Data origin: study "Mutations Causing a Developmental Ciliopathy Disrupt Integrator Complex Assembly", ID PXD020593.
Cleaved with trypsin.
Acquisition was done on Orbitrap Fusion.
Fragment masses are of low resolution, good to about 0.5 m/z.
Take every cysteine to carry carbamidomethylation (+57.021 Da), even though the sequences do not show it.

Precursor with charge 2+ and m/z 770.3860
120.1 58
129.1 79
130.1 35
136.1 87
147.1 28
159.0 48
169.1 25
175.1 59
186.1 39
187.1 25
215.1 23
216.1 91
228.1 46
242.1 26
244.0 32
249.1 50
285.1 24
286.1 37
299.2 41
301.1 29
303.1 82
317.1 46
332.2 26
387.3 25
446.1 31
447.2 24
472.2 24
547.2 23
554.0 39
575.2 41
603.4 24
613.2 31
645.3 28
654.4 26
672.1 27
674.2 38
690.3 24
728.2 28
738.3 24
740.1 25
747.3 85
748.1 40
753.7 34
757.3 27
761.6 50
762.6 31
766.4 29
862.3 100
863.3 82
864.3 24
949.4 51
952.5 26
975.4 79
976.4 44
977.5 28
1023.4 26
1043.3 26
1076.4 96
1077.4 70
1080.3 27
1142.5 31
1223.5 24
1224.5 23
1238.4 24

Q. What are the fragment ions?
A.
m/z 120.1: immonium F
m/z 175.1: y1
m/z 216.1: b2
m/z 317.1: b3
m/z 387.3: y3
m/z 446.1: b4-H2O
m/z 547.2: b5-H2O
m/z 575.2: y5
m/z 603.4: y11-H2O++
m/z 690.3: y6
m/z 747.3: y7
m/z 748.1: y7 M+1
m/z 761.6: prec-H2O++
m/z 862.3: y8
m/z 975.4: y9
m/z 976.4: y9 M+1
m/z 1076.4: y10
m/z 1077.4: y10 M+1
m/z 1223.5: y11
m/z 1224.5: y11 M+1

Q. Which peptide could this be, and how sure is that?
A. TNTFTIDGDSTLVR
Conf.: 99%
Other contenders: n/a

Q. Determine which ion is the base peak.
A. That's y8 at m/z 862.3, in other words the last 8 residues (DGDSTLVR), charge 1+.